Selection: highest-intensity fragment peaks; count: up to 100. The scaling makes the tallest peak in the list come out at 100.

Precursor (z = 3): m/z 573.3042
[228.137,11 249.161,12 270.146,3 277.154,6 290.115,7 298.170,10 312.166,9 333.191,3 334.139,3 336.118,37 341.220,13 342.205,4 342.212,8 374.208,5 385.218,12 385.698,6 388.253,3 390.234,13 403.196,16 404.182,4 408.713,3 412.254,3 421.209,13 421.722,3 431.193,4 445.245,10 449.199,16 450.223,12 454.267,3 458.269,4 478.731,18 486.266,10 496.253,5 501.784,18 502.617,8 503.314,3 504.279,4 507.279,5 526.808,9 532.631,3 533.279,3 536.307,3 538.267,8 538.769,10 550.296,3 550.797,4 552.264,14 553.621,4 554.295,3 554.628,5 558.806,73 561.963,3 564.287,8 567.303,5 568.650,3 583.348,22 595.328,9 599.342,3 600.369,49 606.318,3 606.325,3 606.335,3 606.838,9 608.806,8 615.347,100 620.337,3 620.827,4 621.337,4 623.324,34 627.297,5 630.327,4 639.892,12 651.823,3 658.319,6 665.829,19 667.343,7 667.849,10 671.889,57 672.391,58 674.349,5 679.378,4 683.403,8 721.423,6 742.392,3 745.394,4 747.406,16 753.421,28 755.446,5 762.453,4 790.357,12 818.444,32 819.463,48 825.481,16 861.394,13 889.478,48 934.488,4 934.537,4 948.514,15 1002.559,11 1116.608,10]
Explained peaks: 388.253 (y4), 762.453 (y7), 819.463 (y8), 948.514 (y9), 667.343 (y12²⁺), 385.218 (b3), 486.266 (b4), 623.324 (b5), 312.166 (b5²⁺), 385.698 (b6²⁺), 450.223 (b7²⁺), 478.731 (b8²⁺), 552.264 (b9²⁺), 608.806 (b10²⁺), 665.829 (b11²⁺), 458.269 (a4), 595.328 (a5), 567.303 (parent-H2O³⁺), 667.849 (y12²⁺ 13C)
Likeliest peptide: RLDTHFEGFINLGAK
Estimated confidence: 99%
Alternatives: none in contention
Chemical formula: C78H120N22O22
Calculated mass: 1716.8948 Da
Precursor mass error: -2.3 ppm
Matched intensity: 20%
Bonds covered: 9 of 14
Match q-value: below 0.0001
Neutral mass: 1716.891 Da

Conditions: The sample under study is from Flavobacterium sp. F52. Sample details: material: whole cells; medium: minimal A medium with glucose. Proteolysis: trypsin. The mass spectrometer used for acquisition was Orbitrap Fusion.